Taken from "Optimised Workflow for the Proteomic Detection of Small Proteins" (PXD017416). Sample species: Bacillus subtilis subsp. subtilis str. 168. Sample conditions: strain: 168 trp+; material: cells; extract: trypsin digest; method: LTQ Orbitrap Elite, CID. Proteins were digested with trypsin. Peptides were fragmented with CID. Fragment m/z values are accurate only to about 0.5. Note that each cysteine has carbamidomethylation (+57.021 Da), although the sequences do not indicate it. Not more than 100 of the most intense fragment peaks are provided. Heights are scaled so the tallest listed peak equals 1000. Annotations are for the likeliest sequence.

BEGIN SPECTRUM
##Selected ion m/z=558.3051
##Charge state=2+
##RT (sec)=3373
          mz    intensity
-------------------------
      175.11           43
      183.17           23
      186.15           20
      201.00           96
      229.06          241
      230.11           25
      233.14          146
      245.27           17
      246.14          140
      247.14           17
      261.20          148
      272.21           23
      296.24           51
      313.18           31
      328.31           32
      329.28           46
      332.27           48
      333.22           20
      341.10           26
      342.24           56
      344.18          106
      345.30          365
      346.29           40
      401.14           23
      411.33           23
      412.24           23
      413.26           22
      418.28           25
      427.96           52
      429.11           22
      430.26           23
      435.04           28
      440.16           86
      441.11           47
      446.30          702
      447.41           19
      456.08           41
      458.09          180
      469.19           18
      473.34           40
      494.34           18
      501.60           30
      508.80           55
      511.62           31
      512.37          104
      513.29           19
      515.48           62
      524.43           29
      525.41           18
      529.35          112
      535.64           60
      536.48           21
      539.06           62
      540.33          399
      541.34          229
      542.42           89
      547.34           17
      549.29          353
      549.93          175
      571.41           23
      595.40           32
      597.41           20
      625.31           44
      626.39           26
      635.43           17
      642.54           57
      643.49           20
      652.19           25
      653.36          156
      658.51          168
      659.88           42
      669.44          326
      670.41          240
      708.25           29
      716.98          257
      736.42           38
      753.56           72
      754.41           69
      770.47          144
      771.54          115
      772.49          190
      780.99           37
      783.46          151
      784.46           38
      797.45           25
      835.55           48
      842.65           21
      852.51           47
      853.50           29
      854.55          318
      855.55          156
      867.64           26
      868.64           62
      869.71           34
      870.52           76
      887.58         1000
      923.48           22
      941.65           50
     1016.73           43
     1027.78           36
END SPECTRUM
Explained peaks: 175.11 y1+ | 229.06 b2+ | 246.14 y2+ | 344.18 b3+ | 345.30 y3+ | 430.26 a4+ | 440.16 b4-H2O+ | 446.30 y4+ | 447.41 y4+ iso1 | 458.09 b4+ | 549.29 parent-H2O++ | 653.36 b6-NH3+ | 658.51 y6+ | 670.41 b6+ | 772.49 y7+ | 852.51 b8-H2O+ | 887.58 y8+ | 923.48 b9-H2O+ | 941.65 b9+
First choice: VEDNVLTVAR (confidence 99%)
Theoretical neutral mass: 1114.5982 Da
Precursor error: -2.3 ppm
Share of listed intensity explained: 44%
Backbone bonds with an ion: 7 of 9
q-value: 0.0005
Protein match: Large ribosomal subunit protein uL6 (rplF, P46898)
Protein positions: 46-55
Species: Bacillus subtilis
Order not fixed by the main ion series: V1-E2, V5-L6